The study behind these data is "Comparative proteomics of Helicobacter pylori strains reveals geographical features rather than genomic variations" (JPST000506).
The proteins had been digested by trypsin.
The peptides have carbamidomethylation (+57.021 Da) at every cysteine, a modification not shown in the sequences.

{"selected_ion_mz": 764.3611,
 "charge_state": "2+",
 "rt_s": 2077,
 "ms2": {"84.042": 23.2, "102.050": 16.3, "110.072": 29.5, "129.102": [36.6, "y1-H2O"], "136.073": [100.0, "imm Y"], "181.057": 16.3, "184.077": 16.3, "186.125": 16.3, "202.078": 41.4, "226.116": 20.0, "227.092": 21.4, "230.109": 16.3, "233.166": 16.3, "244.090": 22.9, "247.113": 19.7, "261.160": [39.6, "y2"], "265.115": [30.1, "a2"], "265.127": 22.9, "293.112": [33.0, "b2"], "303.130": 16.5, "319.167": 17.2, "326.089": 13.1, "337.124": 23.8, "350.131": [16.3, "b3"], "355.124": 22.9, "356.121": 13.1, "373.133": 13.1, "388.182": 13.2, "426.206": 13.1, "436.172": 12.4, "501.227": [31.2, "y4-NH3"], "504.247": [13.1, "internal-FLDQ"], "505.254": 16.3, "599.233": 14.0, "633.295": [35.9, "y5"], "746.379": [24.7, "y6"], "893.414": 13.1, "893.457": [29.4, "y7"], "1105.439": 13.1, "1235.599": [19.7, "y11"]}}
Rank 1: YEGEGVFLDQENK (0.99)
PTMs: none
Formula: C67H98N16O25
Calculated mass: 1526.6889 Da
Share of listed intensity explained: 44%
Measured neutral mass: 1526.708 Da
Residues the ladder does not order: Y1-E2, E4-V6, D9-E11, N12-K13